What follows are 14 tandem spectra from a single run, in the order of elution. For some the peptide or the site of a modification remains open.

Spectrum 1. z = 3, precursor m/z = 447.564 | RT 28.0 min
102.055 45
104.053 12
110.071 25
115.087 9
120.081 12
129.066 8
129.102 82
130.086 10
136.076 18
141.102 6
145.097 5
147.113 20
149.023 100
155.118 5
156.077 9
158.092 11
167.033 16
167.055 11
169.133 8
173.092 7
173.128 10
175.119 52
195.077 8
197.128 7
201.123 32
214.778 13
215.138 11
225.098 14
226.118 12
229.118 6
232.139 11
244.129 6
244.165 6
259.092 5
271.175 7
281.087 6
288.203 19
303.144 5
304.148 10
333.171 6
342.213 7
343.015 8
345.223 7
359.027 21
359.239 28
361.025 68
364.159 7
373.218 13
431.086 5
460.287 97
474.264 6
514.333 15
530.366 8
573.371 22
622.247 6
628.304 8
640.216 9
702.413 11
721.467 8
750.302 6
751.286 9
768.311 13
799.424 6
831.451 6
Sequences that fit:
1) KN[Deamidated]HEEEITALR (95%)
Chemical formula: C56H93N17O21
Calculated mass: 1339.6732 Da
Cleavages seen: 8 of 10
Ion assignments:
- imm. E, 102.06
- imm. H, 110.07
- y1-NH3, 158.09
- y1, 175.12
- b2-H2O, 226.12
- b2, 244.13
- y2-NH3, 271.18
- y2, 288.20
- y3-NH3, 342.21
- y3, 359.24
- b3-NH3, 364.16
- y4, 460.29
- y5, 573.37
- b5-NH3, 622.25
- y6, 702.41
- b6-H2O, 750.30
- b6-NH3, 751.29
- b6, 768.31
- y7, 831.45

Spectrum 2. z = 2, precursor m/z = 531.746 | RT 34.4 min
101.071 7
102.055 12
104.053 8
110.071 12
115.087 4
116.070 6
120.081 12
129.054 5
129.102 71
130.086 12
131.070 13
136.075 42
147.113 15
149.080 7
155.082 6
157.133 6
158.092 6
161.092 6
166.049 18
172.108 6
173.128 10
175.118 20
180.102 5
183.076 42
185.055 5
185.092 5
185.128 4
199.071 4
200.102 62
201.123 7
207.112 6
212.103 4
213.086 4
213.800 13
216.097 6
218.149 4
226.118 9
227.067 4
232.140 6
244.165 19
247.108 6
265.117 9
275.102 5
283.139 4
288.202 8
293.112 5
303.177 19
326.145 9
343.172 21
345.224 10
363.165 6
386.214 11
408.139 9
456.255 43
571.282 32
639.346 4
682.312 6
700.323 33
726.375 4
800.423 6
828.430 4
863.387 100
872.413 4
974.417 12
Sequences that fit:
1) AQYEDIAN[Ammonia-loss]R (75%)
Ion assignments:
- imm. Q, 101.07
- imm. E, 102.06
- imm. Y, 136.08
- internal IA-CO, 157.13
- y1-NH3, 158.09
- a2, 172.11
- y1, 175.12
- b2-NH3, 183.08
- internal IA, 185.13
- b2, 200.10
- internal YE-CO, 265.12
- internal YE-H2O, 275.10
- internal YE, 293.11
- y3-NH3, 326.15
- y3, 343.17
- b3, 363.17
- internal YED, 408.14
- y4, 456.26
- y5, 571.28
- y6-H2O, 682.31
- y6, 700.32
- y7, 863.39
- y8-NH3, 974.42

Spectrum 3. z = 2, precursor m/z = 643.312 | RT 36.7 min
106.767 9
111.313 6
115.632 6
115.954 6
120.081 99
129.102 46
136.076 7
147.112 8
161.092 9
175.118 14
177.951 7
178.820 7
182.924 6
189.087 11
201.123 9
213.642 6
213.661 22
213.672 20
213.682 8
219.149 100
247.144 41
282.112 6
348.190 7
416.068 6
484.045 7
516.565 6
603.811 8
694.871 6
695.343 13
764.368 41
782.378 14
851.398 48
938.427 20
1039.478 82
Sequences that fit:
1) FVTSS[Dehydrated]SGSYGGVR (45%)
2) FVTSSS[Dehydrated]GSYGGVR (45%)
The doubt is over which residue is modified.
Ion assignments, assuming the first:
- imm. F, 120.08
- imm. Y, 136.08
- internal TS-CO, 161.09
- y1, 175.12
- internal TS, 189.09
- internal VT, 201.12
- a2, 219.15
- b2, 247.14
- b3, 348.19
- y7, 695.34
- y8-H2O, 764.37
- y8, 782.38
- y9, 851.40
- y10, 938.43
- y11, 1039.48

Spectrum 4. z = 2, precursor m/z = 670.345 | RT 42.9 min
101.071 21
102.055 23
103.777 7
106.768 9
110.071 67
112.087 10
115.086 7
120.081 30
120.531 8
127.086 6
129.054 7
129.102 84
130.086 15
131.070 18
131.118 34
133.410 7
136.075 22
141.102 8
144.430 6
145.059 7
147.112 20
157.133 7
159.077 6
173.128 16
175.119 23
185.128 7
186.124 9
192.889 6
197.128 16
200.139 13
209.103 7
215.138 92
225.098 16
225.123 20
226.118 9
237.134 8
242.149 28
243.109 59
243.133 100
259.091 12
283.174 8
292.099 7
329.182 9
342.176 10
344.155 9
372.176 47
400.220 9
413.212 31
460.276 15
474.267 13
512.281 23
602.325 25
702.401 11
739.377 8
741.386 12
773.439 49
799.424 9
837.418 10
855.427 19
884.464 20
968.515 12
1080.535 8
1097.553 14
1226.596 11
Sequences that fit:
1) IEELNTQVAVHS (99%)
Chemical formula: C57H94N16O21
Calculated mass: 1338.6779 Da
Cleavages seen: 9 of 11
Ion assignments:
- imm. Q, 101.07
- imm. E, 102.06
- imm. H, 110.07
- a2, 215.14
- y2-H2O, 225.10
- b2-H2O, 225.12
- internal VH, 237.13
- y2, 243.11
- b2, 243.13
- internal EE, 259.09
- internal LNT, 329.18
- y3, 342.18
- internal NTQ, 344.16
- b3, 372.18
- internal TQVA, 400.22
- y4, 413.21
- y5, 512.28
- y7, 741.39
- y8-H2O, 837.42
- y8, 855.43
- y9, 968.52
- y10-NH3, 1080.54
- y10, 1097.55
- y11, 1226.60

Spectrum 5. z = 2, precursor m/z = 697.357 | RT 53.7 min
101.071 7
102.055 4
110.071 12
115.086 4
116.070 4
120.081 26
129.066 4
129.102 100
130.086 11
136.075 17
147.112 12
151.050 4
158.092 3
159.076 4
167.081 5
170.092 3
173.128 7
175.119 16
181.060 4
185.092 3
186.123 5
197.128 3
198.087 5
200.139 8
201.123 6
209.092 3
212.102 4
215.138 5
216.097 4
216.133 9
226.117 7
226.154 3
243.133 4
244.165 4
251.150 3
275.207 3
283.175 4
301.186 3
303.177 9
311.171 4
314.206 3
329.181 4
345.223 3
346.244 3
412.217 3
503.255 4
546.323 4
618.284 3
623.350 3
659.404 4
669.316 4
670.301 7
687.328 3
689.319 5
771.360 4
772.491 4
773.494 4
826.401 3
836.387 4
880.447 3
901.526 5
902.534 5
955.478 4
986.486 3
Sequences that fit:
1) [Formyl]-SRLEQEIATYR (25%)
2) S[Formyl]RLEQEIATYR (10%)
The doubt is over which residue is modified.
Ion assignments, assuming the first:
- imm. Q, 101.07
- imm. E, 102.06
- imm. Y, 136.08
- y1-NH3, 158.09
- y1, 175.12
- y5-H2O²⁺, 303.18
- y5, 623.35
- b6, 771.36
- y7, 880.45
- b8, 955.48

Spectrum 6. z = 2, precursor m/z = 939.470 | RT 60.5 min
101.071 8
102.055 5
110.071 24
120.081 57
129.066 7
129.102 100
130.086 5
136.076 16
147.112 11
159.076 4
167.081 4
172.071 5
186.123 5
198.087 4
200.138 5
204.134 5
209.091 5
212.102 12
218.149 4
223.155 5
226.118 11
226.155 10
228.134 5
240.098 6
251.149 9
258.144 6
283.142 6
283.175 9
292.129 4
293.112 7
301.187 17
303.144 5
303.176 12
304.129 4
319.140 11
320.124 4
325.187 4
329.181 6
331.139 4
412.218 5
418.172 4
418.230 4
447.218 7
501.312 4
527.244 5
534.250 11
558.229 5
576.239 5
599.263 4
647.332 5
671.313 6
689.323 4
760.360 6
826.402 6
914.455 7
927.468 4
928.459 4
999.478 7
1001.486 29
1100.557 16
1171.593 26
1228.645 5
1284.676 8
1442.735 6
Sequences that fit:
1) GGSFSGTLAVSD[Dehydrated]GLLSGNEK (80%)
Ion assignments:
- imm. E, 102.06
- imm. F, 120.08
- y1-H2O, 129.10
- y1-NH3, 130.09
- y1, 147.11
- y2-H2O, 258.14
- internal GSF, 292.13
- b4-H2O, 331.14
- b5-H2O, 418.17
- y4, 447.22
- y5, 534.25
- b7-H2O, 576.24
- y6, 647.33
- b8-H2O, 689.32
- b9-H2O, 760.36
- y9, 914.46
- y10, 1001.49
- y11, 1100.56
- y12, 1171.59
- y13, 1284.68
- y15, 1442.74

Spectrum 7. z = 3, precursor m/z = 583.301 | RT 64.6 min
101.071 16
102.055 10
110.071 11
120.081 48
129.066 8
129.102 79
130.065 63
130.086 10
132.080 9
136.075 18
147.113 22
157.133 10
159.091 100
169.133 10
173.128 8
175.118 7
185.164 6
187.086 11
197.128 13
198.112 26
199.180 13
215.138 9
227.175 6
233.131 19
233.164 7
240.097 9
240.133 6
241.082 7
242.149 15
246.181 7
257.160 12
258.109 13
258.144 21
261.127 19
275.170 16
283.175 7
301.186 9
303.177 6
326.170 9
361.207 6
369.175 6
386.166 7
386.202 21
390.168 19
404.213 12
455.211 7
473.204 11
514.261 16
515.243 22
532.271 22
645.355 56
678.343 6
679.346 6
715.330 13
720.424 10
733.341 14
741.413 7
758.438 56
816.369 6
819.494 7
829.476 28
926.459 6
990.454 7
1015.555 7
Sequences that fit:
1) M[Oxidation]LETK[Glutaryl]WALLQEQK (90%)
Chemical formula: C78H126N18O25S
Calculated mass: 1746.8862 Da
Cleavages seen: 10 of 12
Ion assignments:
- imm. Q, 101.07
- imm. E, 102.06
- y1-H2O, 129.10
- y1-NH3, 130.09
- y1, 147.11
- imm. W, 159.09
- b2-CH4SO, 197.13
- internal LL-CO, 199.18
- internal LL, 227.18
- a2, 233.13
- internal QE-H2O, 240.10
- internal LQ, 242.15
- y2-H2O, 257.16
- internal QE, 258.11
- y2-NH3, 258.14
- b2, 261.13
- y2, 275.17
- b3-CH4SO, 326.17
- internal QEQ, 386.17
- y3-H2O, 386.20
- b3, 390.17
- y3, 404.21
- b4-H2O, 473.20
- y4-H2O, 514.26
- y4-NH3, 515.24
- y4, 532.27
- y5, 645.36
- b5-H2O, 715.33
- b5, 733.34
- y6-NH3, 741.41
- y6, 758.44
- y7, 829.48
- b7-CH4SO, 926.46
- b7, 990.45
- y8, 1015.56

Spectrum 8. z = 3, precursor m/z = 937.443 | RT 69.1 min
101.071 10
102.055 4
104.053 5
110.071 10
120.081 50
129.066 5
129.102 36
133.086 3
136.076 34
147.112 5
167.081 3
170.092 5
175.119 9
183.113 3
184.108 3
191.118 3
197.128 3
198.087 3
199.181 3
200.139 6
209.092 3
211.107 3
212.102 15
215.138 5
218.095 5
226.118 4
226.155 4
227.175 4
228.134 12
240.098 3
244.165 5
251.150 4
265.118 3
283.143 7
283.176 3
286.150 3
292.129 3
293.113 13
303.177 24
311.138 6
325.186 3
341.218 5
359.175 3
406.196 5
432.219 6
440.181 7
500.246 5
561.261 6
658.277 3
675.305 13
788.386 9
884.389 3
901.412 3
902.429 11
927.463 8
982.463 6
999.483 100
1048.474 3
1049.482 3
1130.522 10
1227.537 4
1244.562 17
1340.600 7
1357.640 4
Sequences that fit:
1) FNKD[Dehydrated]QQSAFYEILNMPNLNEEQR (50%)
2) FNKDQQS[Dehydrated]AFYEILNMPNLNEEQR (20%)
The doubt is over which residue is modified.
Ion assignments, assuming the first:
- imm. Q, 101.07
- imm. E, 102.06
- imm. M, 104.05
- imm. F, 120.08
- imm. Y, 136.08
- y1, 175.12
- internal PN-CO, 184.11
- internal IL-CO, 199.18
- internal LN-CO, 200.14
- internal PN, 212.10
- internal KD[Dehydrated], 226.12
- internal IL, 227.18
- internal LN, 228.13
- internal YE-CO, 265.12
- internal FY-CO, 283.14
- y2-NH3, 286.15
- internal YE, 293.11
- y2, 303.18
- internal FY, 311.14
- internal PNL, 325.19
- internal ILN, 341.22
- internal LNM, 359.18
- internal YEI, 406.20
- y3, 432.22
- internal FYE, 440.18
- y8²⁺, 500.25
- y4, 561.26
- y5-NH3, 658.28
- y5, 675.31
- y6, 788.39
- b8-NH3, 884.39
- b8, 901.41
- y7, 902.43
- y8-NH3, 982.46
- y8, 999.48
- b9, 1048.47
- b9+i, 1049.48
- y9, 1130.52
- y10-NH3, 1227.54
- y10, 1244.56
- y11, 1357.64

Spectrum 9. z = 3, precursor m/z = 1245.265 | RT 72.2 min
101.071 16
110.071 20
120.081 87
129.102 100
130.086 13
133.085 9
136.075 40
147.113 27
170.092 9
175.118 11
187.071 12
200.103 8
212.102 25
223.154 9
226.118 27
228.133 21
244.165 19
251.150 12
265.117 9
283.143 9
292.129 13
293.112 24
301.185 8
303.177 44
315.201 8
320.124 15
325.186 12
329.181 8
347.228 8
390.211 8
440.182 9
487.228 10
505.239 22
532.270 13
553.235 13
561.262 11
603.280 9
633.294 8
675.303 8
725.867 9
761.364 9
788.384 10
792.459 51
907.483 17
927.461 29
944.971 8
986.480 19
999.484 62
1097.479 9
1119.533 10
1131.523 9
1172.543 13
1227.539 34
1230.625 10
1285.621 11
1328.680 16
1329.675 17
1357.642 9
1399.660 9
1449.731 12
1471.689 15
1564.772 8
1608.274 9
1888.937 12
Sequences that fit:
1) FNKDQQSAFYEILNM[Oxidation]PNLN[Deamidated]EEQRN[Deamidated]GFIQSLK (75%)
2) FNKDQQSAFYEILNM[Oxidation]PN[Deamidated]LNEEQRN[Deamidated]GFIQSLK (5%)
The doubt is over which residue is modified.
Ion assignments, assuming the first:
- imm. Q, 101.07
- imm. F, 120.08
- y1-H2O, 129.10
- y1-NH3, 130.09
- imm. Y, 136.08
- y1, 147.11
- internal N[Deamidated]GF, 320.12
- internal PNL, 325.19
- internal IQS, 329.18
- y3, 347.23
- b3, 390.21
- internal FYE, 440.18
- b4-H2O, 487.23
- b4, 505.24
- b5, 633.29
- b6, 761.36
- y7, 792.46
- y8, 907.48
- y16²⁺, 944.97
- y23-NH3²⁺, 1399.66
- y12, 1449.73
- b12, 1471.69
- y13, 1564.77
- y16, 1888.94

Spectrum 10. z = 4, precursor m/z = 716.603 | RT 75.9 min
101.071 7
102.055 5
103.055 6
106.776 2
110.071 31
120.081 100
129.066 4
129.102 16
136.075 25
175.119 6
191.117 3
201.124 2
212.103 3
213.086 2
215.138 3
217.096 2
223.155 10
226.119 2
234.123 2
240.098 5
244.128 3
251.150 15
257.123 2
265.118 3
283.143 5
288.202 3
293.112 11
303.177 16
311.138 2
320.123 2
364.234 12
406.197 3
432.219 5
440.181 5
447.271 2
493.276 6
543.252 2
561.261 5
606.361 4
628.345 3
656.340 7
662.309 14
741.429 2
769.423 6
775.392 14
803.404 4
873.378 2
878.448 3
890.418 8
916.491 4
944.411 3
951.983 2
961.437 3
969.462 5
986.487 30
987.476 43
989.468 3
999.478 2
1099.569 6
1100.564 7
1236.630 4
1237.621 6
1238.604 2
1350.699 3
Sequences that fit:
1) FN[Deamidated]KEQQNAFYEILHLPN[Deamidated]LTEEQR (50%)
2) FNKEQ[Deamidated]QNAFYEILHLPN[Deamidated]LTEEQR (15%)
3) FNKEQQN[Deamidated]AFYEILHLPN[Deamidated]LTEEQR (15%)
4) FNKEQQ[Deamidated]NAFYEILHLPN[Deamidated]LTEEQR (15%)
The doubt is over which residue is modified.
Ion assignments, assuming the first:
- imm. Q, 101.07
- imm. E, 102.06
- imm. H, 110.07
- imm. F, 120.08
- imm. Y, 136.08
- y1, 175.12
- internal PN[Deamidated], 213.09
- internal LT, 215.14
- internal LH-CO, 223.16
- internal N[Deamidated]K, 244.13
- internal LH, 251.15
- internal QQ, 257.12
- internal YE-CO, 265.12
- internal FY-CO, 283.14
- internal YE, 293.11
- y2, 303.18
- internal FY, 311.14
- internal ILH, 364.23
- internal YEI, 406.20
- y3, 432.22
- internal FYE, 440.18
- internal EILH, 493.28
- y4-H2O, 543.25
- y4, 561.26
- y5, 662.31
- y6, 775.39
- b7-NH3, 873.38
- y14²⁺, 878.45
- b8-NH3, 944.41
- y15²⁺, 951.98
- b8, 961.44
- y8-H2O, 969.46
- y8, 987.48
- y9, 1100.56
- y10, 1237.62
- y11, 1350.70

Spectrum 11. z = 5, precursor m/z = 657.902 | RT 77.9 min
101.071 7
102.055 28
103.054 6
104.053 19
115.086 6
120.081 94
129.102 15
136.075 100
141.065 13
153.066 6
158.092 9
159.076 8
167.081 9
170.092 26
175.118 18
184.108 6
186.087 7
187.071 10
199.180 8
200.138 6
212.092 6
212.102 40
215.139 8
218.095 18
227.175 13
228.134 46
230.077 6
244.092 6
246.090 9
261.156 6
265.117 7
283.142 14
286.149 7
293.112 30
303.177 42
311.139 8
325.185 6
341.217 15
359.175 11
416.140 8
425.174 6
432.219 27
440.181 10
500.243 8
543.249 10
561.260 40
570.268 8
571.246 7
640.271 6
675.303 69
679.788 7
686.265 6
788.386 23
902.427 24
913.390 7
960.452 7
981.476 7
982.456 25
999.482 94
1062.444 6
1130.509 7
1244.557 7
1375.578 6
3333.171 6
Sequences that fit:
1) ADN[Deamidated]NFNKEQQNAFYEILNMPNLNEEQR isolated at M+1 (75%)
Ion assignments:
- imm. Q, 101.07
- imm. E, 102.06
- imm. M, 104.05
- imm. F, 120.08
- imm. Y, 136.08
- y1-NH3, 158.09
- a2, 159.08
- y1, 175.12
- internal PN-CO, 184.11
- internal NA, 186.09
- b2, 187.07
- internal IL-CO, 199.18
- internal LN-CO, 200.14
- internal PN, 212.10
- internal NM-CO, 218.10
- internal IL, 227.18
- internal LN, 228.13
- internal N[Deamidated]N, 230.08
- internal NE, 244.09
- internal NM, 246.09
- internal YE-CO, 265.12
- internal FY-CO, 283.14
- y2-NH3, 286.15
- internal YE, 293.11
- y2, 303.18
- internal FY, 311.14
- internal PNL, 325.19
- internal ILN, 341.22
- internal LNM, 359.18
- b4, 416.14
- y3, 432.22
- internal FYE, 440.18
- y8²⁺, 500.24
- y4-H2O, 543.25
- y4, 561.26
- y5, 675.30
- b12-NH3²⁺, 679.79
- y6, 788.39
- y7, 902.43
- y8-H2O, 981.48
- y8-NH3, 982.46
- y8, 999.48
- b9, 1062.44
- y10, 1244.56
- b12, 1375.58

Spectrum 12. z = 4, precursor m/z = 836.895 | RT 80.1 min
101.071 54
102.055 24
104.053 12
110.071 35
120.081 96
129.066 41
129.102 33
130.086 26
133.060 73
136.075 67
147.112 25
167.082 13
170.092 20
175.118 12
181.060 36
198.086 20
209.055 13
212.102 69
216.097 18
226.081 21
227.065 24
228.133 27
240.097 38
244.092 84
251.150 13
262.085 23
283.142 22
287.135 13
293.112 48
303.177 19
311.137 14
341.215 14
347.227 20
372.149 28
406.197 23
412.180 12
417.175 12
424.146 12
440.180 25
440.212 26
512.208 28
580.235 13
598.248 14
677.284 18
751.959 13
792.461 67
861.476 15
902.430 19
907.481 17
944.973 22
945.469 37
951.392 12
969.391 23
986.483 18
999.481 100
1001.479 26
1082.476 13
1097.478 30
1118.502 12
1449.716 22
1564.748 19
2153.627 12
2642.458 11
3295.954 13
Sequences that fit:
1) DQQSAFYEILNM[Oxidation]PNLN[Deamidated]EEQRN[Deamidated]GFIQSLK (70%)
2) DQQSAFYEILNM[Oxidation]PN[Deamidated]LNEEQRN[Deamidated]GFIQSLK (5%)
3) DQQSAFYEILNM[Oxidation]PNLNEEQ[Deamidated]RN[Deamidated]GFIQSLK (5%)
The doubt is over which residue is modified.
Ion assignments, assuming the first:
- imm. Q, 101.07
- imm. E, 102.06
- imm. M, 104.05
- imm. F, 120.08
- y1-H2O, 129.10
- y1-NH3, 130.09
- imm. Y, 136.08
- y1, 147.11
- a2, 216.10
- b2-H2O, 226.08
- b2-NH3, 227.07
- b2, 244.09
- internal QSA, 287.14
- internal ILN, 341.22
- y3, 347.23
- b3, 372.15
- internal YEI, 406.20
- internal FYE, 440.18
- internal PNLN[Deamidated], 440.21
- b5-H2O, 512.21
- b6, 677.28
- y7, 792.46
- y8, 907.48
- y16²⁺, 944.97
- y16²⁺+i, 945.47
- b8-H2O, 951.39
- b8, 969.39
- b9, 1082.48
- y12, 1449.72
- y13, 1564.75

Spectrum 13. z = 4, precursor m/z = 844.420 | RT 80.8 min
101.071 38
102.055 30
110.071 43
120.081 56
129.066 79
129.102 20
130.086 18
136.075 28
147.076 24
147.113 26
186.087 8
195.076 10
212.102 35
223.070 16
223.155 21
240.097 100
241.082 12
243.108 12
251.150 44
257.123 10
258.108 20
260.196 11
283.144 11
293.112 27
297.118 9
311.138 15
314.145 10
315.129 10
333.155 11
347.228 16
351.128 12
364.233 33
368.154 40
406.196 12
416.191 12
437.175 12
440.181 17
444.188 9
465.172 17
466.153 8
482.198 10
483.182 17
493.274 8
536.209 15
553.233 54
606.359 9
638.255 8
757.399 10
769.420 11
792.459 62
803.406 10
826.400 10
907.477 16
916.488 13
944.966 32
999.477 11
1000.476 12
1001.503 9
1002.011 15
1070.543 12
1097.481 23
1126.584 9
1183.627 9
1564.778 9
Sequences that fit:
1) EQQNAFYEILHLPNLN[Deamidated]EEQRN[Deamidated]GFIQSLK (45%)
2) EQQNAFYEILHLPN[Deamidated]LNEEQRN[Deamidated]GFIQSLK (25%)
3) EQQNAFYEILHLPNLNEEQ[Deamidated]RN[Deamidated]GFIQSLK (15%)
The doubt is over which residue is modified.
Ion assignments, assuming the first:
- imm. Q, 101.07
- a1, 102.06
- imm. H, 110.07
- imm. F, 120.08
- y1-H2O, 129.10
- y1-NH3, 130.09
- imm. Y, 136.08
- y1, 147.11
- internal NA, 186.09
- internal PN, 212.10
- internal LH-CO, 223.16
- b2-H2O, 240.10
- b2-NH3, 241.08
- internal QN, 243.11
- internal LH, 251.15
- internal QQ, 257.12
- b2, 258.11
- y2, 260.20
- internal FY-CO, 283.14
- internal YE, 293.11
- internal FY, 311.14
- internal QNA, 314.15
- internal NAF, 333.16
- y3, 347.23
- internal ILH, 364.23
- b3-H2O, 368.15
- internal YEI, 406.20
- internal FYE, 440.18
- b4-H2O, 482.20
- b4-NH3, 483.18
- internal EILH, 493.27
- b5-H2O, 553.23
- y7, 792.46
- y8, 907.48
- y16²⁺, 944.97
- y17²⁺, 1001.50
- y17²⁺+i, 1002.01
- y19²⁺, 1126.58

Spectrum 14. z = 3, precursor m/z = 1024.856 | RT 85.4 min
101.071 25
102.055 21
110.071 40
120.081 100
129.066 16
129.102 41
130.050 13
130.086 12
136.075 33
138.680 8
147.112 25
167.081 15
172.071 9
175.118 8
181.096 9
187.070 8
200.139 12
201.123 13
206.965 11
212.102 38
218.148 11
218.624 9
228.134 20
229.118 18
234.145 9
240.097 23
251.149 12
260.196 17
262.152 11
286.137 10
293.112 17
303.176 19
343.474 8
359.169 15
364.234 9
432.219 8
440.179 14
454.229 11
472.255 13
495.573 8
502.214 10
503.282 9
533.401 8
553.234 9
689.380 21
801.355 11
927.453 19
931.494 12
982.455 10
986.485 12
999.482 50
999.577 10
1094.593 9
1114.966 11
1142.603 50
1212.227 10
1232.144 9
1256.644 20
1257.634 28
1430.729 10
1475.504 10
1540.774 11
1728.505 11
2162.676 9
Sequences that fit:
1) VEGSEPTTPFNLFIGNLNPNK[Glutaryl]SVNELK (40%)
Ion assignments:
- imm. E, 102.06
- imm. F, 120.08
- y1-H2O, 129.10
- y1-NH3, 130.09
- y1, 147.11
- a2, 201.12
- b2, 229.12
- y2, 260.20
- b3, 286.14
- internal PFN, 359.17
- internal PNK[Glutaryl], 454.23
- internal PFNL, 472.26
- b5, 502.21
- y4, 503.28
- y6, 689.38
- b8, 801.36
- y7, 931.49
- y9, 1142.60
- y10, 1256.64
- y13, 1540.77

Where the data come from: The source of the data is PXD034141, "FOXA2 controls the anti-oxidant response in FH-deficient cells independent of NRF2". This sample is of Mus musculus origin. The sample: strain: Fh1fl/fl cell line; material: cells; genotype: wild type (Fh1 floxed); time: 48 hours culture; extract: RIME immunoprecipitation, on-bead tryptic digest. Digestion was done with trypsin. MS2 spectra: HCD, acquired on Q Exactive HF.